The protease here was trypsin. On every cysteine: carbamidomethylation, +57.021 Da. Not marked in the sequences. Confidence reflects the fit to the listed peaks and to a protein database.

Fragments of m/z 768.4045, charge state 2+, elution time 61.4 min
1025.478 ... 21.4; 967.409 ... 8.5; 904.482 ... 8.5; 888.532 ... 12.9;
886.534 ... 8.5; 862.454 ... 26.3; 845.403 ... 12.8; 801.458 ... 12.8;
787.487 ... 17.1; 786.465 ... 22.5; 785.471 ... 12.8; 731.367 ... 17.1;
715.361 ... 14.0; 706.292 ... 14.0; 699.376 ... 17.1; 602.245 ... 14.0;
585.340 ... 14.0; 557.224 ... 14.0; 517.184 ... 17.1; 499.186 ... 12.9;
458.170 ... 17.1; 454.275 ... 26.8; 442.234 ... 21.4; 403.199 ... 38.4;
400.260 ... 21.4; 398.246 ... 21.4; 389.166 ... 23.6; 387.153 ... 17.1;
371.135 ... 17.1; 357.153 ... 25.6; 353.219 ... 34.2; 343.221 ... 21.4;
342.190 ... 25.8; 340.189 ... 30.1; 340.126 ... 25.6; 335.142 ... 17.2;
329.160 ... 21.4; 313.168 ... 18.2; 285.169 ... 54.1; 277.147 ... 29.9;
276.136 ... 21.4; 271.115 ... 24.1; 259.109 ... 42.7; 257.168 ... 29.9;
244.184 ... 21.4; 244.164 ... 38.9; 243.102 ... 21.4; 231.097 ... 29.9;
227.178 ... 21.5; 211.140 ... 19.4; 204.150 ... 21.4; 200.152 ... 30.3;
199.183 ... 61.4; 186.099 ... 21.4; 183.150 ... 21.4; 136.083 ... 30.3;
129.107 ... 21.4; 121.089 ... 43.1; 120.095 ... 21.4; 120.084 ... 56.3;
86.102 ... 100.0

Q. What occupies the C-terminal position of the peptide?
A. K, lysine.

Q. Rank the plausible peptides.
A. LLGNLYYNGQGVPK [99%]

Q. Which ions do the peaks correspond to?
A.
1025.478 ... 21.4 y9; 967.409 ... 8.5 ?; 904.482 ... 8.5 ?; 888.532 ... 12.9 ?;
886.534 ... 8.5 ?; 862.454 ... 26.3 y8; 845.403 ... 12.8 y8-NH3; 801.458 ... 12.8 ?;
787.487 ... 17.1 ?; 786.465 ... 22.5 ?; 785.471 ... 12.8 ?; 731.367 ... 17.1 ?;
715.361 ... 14.0 ?; 706.292 ... 14.0 ?; 699.376 ... 17.1 y7; 602.245 ... 14.0 ?;
585.340 ... 14.0 y6; 557.224 ... 14.0 ?; 517.184 ... 17.1 ?; 499.186 ... 12.9 ?;
458.170 ... 17.1 ?; 454.275 ... 26.8 ?; 442.234 ... 21.4 ?; 403.199 ... 38.4 ?;
400.260 ... 21.4 y4; 398.246 ... 21.4 b4; 389.166 ... 23.6 ?; 387.153 ... 17.1 ?;
371.135 ... 17.1 ?; 357.153 ... 25.6 ?; 353.219 ... 34.2 ?; 343.221 ... 21.4 y3;
342.190 ... 25.8 ?; 340.189 ... 30.1 ?; 340.126 ... 25.6 ?; 335.142 ... 17.2 ?;
329.160 ... 21.4 ?; 313.168 ... 18.2 ?; 285.169 ... 54.1 ?; 277.147 ... 29.9 ?;
276.136 ... 21.4 ?; 271.115 ... 24.1 ?; 259.109 ... 42.7 ?; 257.168 ... 29.9 ?;
244.184 ... 21.4 ?; 244.164 ... 38.9 y2; 243.102 ... 21.4 ?; 231.097 ... 29.9 ?;
227.178 ... 21.5 b2; 211.140 ... 19.4 ?; 204.150 ... 21.4 ?; 200.152 ... 30.3 ?;
199.183 ... 61.4 a2; 186.099 ... 21.4 ?; 183.150 ... 21.4 ?; 136.083 ... 30.3 ?;
129.107 ... 21.4 ?; 121.089 ... 43.1 ?; 120.095 ... 21.4 ?; 120.084 ... 56.3 ?;
86.102 ... 100.0 ?

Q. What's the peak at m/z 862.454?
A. m/z 862.454: y8, the last 8 residues (YNGQGVPK), charge 1+.

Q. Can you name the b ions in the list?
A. b2 and b4.

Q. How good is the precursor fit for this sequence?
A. Compared with the calculated m/z (768.4145), the error amounts to -13.0 ppm.